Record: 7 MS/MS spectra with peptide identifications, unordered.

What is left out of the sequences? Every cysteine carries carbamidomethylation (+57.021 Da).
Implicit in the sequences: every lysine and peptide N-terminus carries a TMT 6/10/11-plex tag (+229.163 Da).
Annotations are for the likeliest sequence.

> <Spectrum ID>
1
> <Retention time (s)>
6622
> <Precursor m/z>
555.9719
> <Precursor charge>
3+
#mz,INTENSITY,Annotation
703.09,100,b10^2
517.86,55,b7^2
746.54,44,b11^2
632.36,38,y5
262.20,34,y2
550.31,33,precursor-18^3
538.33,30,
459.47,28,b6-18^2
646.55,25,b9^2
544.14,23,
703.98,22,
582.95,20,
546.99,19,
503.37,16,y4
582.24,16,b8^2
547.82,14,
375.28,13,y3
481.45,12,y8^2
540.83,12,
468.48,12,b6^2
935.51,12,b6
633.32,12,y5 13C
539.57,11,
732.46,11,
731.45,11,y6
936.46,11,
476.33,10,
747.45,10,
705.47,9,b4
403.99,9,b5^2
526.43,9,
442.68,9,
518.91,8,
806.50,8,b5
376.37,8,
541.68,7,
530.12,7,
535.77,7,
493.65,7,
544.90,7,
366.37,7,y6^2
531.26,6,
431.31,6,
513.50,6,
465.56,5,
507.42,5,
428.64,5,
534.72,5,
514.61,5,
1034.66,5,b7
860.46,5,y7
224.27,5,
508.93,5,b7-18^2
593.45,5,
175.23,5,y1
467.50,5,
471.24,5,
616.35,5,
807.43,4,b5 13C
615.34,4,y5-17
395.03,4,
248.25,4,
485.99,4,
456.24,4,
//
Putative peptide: QSFLTEVEQLSR [very strong]

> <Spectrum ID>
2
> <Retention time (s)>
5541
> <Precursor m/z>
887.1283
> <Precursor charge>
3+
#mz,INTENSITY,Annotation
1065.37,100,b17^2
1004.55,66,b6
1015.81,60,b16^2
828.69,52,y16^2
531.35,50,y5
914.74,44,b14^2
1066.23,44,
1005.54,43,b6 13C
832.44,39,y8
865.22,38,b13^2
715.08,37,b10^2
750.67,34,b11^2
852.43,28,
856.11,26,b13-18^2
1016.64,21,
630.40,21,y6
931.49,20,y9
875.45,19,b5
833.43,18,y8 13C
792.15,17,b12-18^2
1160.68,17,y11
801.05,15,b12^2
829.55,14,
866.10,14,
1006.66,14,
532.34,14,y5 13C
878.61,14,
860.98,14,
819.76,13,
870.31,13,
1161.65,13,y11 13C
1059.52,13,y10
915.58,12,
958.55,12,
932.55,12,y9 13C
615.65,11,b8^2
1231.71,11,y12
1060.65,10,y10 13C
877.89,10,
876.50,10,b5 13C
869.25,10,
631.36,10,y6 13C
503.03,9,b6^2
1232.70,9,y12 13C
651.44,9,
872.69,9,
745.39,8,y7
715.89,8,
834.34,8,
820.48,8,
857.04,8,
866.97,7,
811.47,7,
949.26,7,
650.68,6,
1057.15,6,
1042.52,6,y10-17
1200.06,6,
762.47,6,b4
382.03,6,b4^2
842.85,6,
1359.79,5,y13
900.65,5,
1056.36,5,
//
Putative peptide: FTFHLEPQAQATQVSDVPATSR [very strong]

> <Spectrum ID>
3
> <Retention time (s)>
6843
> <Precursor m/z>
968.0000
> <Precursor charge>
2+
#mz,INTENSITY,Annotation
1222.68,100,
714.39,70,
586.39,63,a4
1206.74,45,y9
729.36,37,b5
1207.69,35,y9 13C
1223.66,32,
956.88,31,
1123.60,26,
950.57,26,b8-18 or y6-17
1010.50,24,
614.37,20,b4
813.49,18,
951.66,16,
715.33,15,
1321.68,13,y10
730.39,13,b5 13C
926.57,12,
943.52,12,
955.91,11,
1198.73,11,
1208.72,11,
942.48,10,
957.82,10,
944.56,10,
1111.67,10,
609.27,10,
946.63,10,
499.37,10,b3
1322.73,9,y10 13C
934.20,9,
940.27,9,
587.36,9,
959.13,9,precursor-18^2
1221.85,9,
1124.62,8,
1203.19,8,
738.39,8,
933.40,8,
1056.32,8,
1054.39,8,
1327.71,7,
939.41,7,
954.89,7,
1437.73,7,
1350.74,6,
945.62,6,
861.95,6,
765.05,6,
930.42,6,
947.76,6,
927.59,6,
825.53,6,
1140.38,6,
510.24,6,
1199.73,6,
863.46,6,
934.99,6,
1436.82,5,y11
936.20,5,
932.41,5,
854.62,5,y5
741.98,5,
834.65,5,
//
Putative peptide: GPDDDPAALFEMAK [strong]

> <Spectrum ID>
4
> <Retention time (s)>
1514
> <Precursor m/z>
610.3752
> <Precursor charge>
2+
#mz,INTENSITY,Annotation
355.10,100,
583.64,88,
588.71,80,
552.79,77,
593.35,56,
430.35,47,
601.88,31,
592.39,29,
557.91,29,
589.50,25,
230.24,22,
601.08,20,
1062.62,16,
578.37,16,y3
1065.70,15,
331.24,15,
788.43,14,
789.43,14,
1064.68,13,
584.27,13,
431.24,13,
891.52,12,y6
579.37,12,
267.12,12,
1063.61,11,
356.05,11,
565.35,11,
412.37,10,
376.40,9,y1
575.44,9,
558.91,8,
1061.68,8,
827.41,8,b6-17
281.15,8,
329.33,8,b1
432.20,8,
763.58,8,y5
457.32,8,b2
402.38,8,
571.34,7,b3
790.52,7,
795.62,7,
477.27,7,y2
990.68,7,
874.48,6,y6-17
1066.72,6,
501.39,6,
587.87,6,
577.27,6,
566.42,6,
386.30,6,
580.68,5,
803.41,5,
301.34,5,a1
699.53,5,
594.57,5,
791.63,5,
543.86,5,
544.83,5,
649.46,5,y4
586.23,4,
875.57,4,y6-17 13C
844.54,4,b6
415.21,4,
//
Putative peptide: VQNATTK [strong]

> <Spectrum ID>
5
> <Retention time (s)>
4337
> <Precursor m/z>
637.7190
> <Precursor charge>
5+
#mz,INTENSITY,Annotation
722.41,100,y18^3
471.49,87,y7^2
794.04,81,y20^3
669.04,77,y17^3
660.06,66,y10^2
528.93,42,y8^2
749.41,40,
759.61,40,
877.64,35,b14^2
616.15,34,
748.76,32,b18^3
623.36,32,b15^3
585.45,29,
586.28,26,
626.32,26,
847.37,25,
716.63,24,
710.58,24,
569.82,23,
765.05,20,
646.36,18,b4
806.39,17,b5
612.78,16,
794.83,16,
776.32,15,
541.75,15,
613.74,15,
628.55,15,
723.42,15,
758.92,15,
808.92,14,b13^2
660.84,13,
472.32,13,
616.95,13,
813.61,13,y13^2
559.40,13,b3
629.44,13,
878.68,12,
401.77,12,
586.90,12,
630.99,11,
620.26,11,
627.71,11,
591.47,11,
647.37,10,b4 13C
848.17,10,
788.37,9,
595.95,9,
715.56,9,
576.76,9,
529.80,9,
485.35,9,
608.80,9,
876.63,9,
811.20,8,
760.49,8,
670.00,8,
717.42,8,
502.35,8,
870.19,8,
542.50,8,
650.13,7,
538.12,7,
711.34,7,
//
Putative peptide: VETSCSQCGAHLGHIFDDGPRPTGK [very strong]

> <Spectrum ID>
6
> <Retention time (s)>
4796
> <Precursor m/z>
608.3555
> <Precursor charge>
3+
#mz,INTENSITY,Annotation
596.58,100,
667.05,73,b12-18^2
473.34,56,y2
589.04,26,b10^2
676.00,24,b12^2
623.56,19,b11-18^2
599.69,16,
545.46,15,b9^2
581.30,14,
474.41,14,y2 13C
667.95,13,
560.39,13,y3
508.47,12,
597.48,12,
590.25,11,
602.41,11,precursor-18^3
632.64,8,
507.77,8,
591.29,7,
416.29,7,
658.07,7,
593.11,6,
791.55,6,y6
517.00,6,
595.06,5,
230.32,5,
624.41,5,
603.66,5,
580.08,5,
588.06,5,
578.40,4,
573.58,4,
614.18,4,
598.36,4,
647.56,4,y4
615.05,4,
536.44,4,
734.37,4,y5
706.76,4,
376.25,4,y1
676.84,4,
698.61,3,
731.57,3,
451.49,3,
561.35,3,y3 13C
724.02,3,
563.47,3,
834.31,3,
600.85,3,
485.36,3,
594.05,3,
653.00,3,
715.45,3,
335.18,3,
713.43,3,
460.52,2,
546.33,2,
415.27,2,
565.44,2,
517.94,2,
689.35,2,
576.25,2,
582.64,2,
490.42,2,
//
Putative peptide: TTSVSLTIGSSSPK [strong]

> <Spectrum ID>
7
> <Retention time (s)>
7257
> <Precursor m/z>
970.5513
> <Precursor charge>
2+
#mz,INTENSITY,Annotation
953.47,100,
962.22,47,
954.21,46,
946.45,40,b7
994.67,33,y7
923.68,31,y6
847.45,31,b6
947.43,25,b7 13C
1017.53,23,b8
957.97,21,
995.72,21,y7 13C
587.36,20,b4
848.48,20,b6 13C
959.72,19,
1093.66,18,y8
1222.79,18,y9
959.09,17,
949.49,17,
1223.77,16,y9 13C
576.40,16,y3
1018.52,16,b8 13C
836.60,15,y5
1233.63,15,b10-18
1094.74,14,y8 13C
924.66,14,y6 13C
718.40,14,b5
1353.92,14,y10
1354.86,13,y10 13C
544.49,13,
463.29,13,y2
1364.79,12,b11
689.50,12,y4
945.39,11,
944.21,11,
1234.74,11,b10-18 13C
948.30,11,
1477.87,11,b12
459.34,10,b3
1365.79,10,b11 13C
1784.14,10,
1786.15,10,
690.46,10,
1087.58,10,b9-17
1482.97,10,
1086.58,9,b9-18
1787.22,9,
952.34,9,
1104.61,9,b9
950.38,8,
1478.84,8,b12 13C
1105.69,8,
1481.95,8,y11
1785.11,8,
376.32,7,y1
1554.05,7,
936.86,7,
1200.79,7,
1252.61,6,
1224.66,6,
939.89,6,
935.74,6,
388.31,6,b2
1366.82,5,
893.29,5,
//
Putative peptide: SAAQMEVASFLLSK [very strong]

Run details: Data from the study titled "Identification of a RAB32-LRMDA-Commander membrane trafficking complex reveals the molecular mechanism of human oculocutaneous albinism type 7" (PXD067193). Derived from Homo sapiens. Proteins were cut into peptides with trypsin. Fragmentation = CID. Expect fragment mass errors of up to 0.5 m/z.